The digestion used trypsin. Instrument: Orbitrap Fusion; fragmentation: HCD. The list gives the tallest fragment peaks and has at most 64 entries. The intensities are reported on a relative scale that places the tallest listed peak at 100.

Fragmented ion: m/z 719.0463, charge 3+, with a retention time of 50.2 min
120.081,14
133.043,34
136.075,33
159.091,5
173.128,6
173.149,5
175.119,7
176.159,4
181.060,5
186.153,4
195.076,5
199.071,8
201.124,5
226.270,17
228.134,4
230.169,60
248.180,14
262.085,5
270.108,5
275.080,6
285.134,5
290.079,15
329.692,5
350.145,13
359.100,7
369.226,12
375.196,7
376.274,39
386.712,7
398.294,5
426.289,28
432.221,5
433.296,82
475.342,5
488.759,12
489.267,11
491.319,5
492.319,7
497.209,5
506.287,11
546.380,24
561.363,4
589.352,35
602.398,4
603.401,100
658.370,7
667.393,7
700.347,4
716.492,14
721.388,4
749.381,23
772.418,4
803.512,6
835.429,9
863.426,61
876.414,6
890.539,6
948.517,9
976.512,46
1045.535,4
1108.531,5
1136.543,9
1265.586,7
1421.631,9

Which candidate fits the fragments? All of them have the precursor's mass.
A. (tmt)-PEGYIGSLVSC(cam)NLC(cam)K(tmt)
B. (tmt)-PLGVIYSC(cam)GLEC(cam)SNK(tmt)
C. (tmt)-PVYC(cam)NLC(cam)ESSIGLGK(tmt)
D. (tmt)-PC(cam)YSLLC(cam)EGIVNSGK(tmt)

C
A count of matched b and y ions gives 1 for A, 1 for B, 14 for C and 2 for D.

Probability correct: 0.99
Fragment assignments: {"y4": 603.40, "y2": 433.30, "b5": 863.43, "intact tag": 230.17, "b6": 976.51, "y1": 376.27, "b3": 589.35, "immonium C(cam)": 133.04, "immonium Y": 136.08, "b2": 426.29, "y3": 546.38, "b4": 749.38, "C(cam)E internal": 290.08, "y5": 716.49, "b7": 1136.54, "a5": 835.43, "b10-H2O": 1421.63, "a6": 948.52, "b8": 1265.59, "SI-CO internal": 173.13, "C(cam)N internal": 275.08, "y6": 803.51, "y7": 890.54, "C(cam)E-CO internal": 262.09, "SI internal": 201.12, "a2": 398.29, "a3": 561.36, "NL internal": 228.13, "a4": 721.39}